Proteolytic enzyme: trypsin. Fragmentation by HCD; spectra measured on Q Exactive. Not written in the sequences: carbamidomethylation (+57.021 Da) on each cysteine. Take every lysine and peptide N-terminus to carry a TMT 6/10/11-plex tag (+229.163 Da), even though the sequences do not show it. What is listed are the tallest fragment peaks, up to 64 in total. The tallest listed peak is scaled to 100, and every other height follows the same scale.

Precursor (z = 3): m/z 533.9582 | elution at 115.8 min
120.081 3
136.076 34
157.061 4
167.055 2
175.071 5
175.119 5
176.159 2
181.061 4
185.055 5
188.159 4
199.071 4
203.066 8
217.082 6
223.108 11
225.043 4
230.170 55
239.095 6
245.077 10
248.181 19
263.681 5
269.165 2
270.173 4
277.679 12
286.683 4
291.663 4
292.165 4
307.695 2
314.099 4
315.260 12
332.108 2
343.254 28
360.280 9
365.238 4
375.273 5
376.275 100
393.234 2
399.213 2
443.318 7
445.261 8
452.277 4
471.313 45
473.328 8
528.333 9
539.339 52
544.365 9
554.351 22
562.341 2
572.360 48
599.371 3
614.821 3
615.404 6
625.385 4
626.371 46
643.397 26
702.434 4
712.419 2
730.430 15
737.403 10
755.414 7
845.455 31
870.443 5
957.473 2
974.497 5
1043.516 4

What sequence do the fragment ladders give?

Precursor m/z 533.9582, charge 3+, neutral mass 1598.853 Da.

y series read C-terminus first; origin at water plus a proton (19.018):
y1 376.275: +357.257 = K(+229.16)
y2 539.339: +163.064 = Y
y3 626.371: +87.032 = S
y4 755.414: +129.043 = E
y5 870.443: +115.029 = D
y6 957.473: +87.030 = S
MH+ minus the last y ion: 642.39 = unidentified residues

Starting from a proton (1.007), the b series reads from the N-terminus:
b1 343.254: +342.247 = L/I with the terminal +229.16
b2 471.313: +128.059 = Q
b3 572.360: +101.047 = T
b4 643.397: +71.037 = A
b5 730.430: +87.033 = S
b6 845.455: +115.025 = D
b7 974.497: +129.042 = E
The last b ion falls 607.35 short of MH+ minus water, which corresponds to unidentified residues

The spectrum matches LQTASDESYK, whose calculated mass is 1598.856 Da. Note that the steps do not separate L from I.

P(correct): 0.99
Annotation: 136.08 -> Imm-Y, 175.07 -> internal-SD-CO, 185.06 -> internal-SD-H2O, 199.07 -> internal-ES-H2O, 203.07 -> internal-SD, 217.08 -> internal-ES, 230.17 -> whole tag, 245.08 -> internal-DE, 270.17 -> y2++, 314.10 -> internal-SDE-H2O, 315.26 -> a1, 332.11 -> internal-SDE, 343.25 -> b1, 376.28 -> y1, 443.32 -> a2, 471.31 -> b2, 539.34 -> y2, 544.37 -> a3, 554.35 -> b3-H2O, 572.36 -> b3, 615.40 -> a4, 625.39 -> b4-H2O, 626.37 -> y3, 643.40 -> b4, 702.43 -> a5, 712.42 -> b5-H2O, 730.43 -> b5, 737.40 -> y4-H2O, 755.41 -> y4, 845.46 -> b6, 870.44 -> y5, 957.47 -> y6, 974.50 -> b7, 1043.52 -> b8-H2O